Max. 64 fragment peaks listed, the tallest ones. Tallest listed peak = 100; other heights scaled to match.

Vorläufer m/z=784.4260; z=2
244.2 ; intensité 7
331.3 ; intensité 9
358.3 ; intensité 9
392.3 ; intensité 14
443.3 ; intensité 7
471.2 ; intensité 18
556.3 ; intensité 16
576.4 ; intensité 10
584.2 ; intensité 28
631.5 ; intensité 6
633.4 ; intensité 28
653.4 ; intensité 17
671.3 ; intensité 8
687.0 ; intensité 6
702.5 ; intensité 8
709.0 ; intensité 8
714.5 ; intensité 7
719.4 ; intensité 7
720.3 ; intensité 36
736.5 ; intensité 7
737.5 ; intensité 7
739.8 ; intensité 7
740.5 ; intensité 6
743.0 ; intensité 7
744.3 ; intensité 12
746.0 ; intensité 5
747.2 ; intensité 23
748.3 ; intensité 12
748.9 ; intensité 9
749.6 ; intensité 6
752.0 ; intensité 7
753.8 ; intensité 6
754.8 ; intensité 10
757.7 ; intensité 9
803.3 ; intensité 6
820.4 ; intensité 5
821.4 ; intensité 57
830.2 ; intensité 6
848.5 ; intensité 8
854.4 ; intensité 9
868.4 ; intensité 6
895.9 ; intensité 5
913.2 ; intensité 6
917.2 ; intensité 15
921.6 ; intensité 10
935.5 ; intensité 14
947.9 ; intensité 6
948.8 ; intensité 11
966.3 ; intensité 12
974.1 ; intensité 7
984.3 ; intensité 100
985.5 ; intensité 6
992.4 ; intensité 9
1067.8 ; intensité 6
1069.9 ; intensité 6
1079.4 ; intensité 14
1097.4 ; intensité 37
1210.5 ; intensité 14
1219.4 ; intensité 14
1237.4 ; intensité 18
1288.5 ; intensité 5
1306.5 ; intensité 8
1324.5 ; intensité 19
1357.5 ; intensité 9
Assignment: PLFLLYTSGSTGSPK
Confidence in the match: 0.99
Modifications: none; Molecular formula: C73H114N16O22; Calculated monoisotopic mass: 1566.8294 Da; Error: +5.2 ppm; Share of listed intensity explained: 67%; Protein: Acetyl-coenzyme A synthetase 2 (ACS2, P52910); Organism: Saccharomyces cerevisiae; Observed mass: 1566.837 Da; Order not fixed by the main ion series: P1-L2, T11-G12, P14-K15
Assignments: [(984.3, "y10"), (821.4, "y9"), (1097.4, "y11"), (720.3, "y8"), (633.4, "y7"), (584.2, "b5"), (747.2, "b6"), (1324.5, "b13"), (471.2, "b4"), (1237.4, "b12"), (556.3, "a5"), (1219.4, "b12-H2O"), (935.5, "b8"), (1210.5, "y12"), (1079.4, "b10"), (748.3, "b6 13C"), (966.3, "y10-H2O"), (576.4, "y6"), (358.3, "b3"), (992.4, "b9"), (1357.5, "y13"), (331.3, "y3"), (848.5, "b7"), (1306.5, "b13-H2O"), (443.3, "a4"), (244.2, "y2"), (719.4, "a6"), (803.3, "y9-H2O"), (985.5, "y10 13C"), (820.4, "a7")]

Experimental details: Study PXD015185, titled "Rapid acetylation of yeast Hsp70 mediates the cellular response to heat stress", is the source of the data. The sample was taken from Saccharomyces cerevisiae. The protease used was trypsin. Fragment masses are of low resolution, good to about 0.5 m/z.